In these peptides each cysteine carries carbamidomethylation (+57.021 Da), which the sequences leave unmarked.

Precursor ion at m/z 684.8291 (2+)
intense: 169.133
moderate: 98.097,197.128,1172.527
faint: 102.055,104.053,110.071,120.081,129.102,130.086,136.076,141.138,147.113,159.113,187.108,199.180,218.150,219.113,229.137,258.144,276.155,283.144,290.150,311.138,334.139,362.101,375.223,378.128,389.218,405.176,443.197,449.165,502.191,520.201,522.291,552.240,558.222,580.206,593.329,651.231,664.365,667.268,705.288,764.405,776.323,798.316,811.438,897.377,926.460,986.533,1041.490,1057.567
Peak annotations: {"102.055": "E immonium", "104.053": "M immonium", "120.081": "F immonium", "129.102": "y1-H2O", "130.086": "y1-NH3", "147.113": "y1", "169.133": "a2", "197.128": "b2", "219.113": "internal-FA", "258.144": "y2-H2O", "276.155": "y2", "290.150": "internal-FAA", "334.139": "internal-DFA", "362.101": "internal-MDD", "375.223": "y3", "378.128": "internal-DDF", "389.218": "internal-AAFV", "405.176": "internal-DFAA", "443.197": "b4", "449.165": "internal-DDFA", "522.291": "y4", "558.222": "b5", "593.329": "y5", "664.365": "y6", "705.288": "b6", "776.323": "b7", "811.438": "y7", "926.460": "y8", "1041.490": "y9", "1172.527": "y10"}
Assignment: [Delta:H(2)C(2)]-AVMDDFAAFVEK (very likely)
PTMs: an acetaldehyde adduct on the N-terminus; Theoretical neutral mass: 1367.6431 Da; Share of listed intensity explained: 78%; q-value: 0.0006; Organism: Homo sapiens; Precursor neutral mass: 1367.644 Da; Order taken from the database: A1-V2

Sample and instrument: Species sampled: Homo sapiens. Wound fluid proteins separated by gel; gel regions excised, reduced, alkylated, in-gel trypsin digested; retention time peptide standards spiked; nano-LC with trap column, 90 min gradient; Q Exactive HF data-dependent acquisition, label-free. Conditions of this sample: material: wound fluid; clinical group: fingertip amputation wound; treatment: silicone finger cap. The proteins were cleaved with trypsin. The instrument was Q Exactive HF.